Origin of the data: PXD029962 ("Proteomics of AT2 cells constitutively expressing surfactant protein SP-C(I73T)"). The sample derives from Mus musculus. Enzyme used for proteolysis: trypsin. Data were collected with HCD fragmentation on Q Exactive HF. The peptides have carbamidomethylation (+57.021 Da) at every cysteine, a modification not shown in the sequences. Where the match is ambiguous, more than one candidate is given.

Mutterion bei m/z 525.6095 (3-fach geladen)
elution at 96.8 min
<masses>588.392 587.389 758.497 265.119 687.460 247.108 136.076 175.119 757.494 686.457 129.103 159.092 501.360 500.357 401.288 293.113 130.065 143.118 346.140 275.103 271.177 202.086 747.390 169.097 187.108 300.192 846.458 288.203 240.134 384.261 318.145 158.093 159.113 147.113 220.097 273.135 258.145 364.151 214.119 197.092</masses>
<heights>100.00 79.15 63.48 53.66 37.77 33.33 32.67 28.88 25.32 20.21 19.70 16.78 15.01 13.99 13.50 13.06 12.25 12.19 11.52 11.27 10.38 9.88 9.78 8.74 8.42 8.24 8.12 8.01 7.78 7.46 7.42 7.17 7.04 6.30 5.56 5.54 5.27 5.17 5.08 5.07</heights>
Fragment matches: y1 +K = 147.11, y6 = 747.39, y7 +V = 846.46, b2 +VN = 214.12, y1-H2O = 129.10, b2-NH3 = 197.09, immonium W = 159.09
Best candidate: VNWDTLVDEKLDK, 0.90
Modified residues: none; Molecular formula: C70H111N17O24; Monoisotopic mass: 1573.7988 Da; Share of listed intensity explained: 9%; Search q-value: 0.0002; Protein: Periplakin (Ppl, Q9R269); Protein positions: 136-148; Organism: Mus musculus; Residues whose order the peaks leave open: V1-N2, W3-L6, D8-D12